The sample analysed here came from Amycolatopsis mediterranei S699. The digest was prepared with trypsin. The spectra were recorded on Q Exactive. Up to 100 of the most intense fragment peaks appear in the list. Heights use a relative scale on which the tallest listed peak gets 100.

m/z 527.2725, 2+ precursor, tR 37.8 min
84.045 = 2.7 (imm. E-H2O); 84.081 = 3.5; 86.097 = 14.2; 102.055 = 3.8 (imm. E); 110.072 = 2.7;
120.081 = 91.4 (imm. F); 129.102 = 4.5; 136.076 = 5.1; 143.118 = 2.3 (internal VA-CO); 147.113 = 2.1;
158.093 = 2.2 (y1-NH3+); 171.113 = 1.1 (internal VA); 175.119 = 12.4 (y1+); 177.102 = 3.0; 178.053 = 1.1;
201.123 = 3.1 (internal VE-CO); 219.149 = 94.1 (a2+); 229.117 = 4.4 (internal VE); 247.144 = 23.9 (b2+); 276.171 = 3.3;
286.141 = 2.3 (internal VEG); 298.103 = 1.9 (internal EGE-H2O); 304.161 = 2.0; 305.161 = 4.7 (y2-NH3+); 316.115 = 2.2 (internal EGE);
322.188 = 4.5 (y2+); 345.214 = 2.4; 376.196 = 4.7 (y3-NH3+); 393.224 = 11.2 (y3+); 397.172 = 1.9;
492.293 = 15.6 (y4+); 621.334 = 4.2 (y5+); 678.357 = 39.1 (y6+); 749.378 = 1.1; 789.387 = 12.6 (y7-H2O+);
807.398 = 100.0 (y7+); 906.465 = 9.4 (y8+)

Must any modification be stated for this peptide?
Negative.

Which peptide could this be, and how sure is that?
  FVEGEVAFR - 99%

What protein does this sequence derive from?
Glycine/D-amino acid oxidase (RAM_10500, A0A9R0U7J6), residues 162 to 170.